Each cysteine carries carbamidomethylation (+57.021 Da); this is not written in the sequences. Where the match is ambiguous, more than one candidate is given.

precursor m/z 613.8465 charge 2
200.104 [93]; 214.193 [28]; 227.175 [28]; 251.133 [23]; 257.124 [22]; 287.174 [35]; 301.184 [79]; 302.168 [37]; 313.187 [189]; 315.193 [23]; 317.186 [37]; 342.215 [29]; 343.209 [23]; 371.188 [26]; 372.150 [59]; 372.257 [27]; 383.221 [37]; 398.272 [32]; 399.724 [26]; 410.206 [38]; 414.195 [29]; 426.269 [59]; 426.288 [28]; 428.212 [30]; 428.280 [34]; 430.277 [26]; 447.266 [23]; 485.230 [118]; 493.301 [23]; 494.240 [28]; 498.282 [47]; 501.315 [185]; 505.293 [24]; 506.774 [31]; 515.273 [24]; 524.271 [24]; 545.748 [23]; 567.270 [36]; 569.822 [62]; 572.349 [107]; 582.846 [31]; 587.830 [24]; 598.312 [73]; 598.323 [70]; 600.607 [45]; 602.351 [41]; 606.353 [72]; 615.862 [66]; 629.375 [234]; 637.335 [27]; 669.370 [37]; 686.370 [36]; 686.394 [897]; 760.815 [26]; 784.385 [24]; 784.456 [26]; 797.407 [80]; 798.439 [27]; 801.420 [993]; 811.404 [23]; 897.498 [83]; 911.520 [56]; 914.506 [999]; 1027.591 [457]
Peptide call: AQILDGGAAIAAR (99%)
Formula: C52H91N17O17 | Mass error: +0.5 ppm | Backbone bonds with an ion: 8 of 12 | Species: Caulobacter vibrioides
Fragment ions: [(430.277, "y4"), (501.315, "y5"), (572.349, "y6"), (629.375, "y7"), (315.193, "y7++"), (686.394, "y8"), (801.420, "y9"), (914.506, "y10"), (1027.591, "y11"), (200.104, "b2"), (313.187, "b3"), (426.269, "b4"), (598.323, "b6"), (797.407, "b9"), (669.370, "y8-NH3"), (784.385, "y9-NH3"), (505.293, "y11-H2O++"), (569.822, "y12-NH3++"), (524.271, "b5-NH3"), (637.335, "b7-H2O"), (227.175, "int(IL)"), (257.124, "int(GGAA)")]

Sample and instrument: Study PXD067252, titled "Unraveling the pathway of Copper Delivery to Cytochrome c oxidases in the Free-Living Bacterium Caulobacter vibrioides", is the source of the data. Sample source (organism): Caulobacter vibrioides NA1000. The protein sample was treated with trypsin for digestion. Data acquired on timsTOF Pro.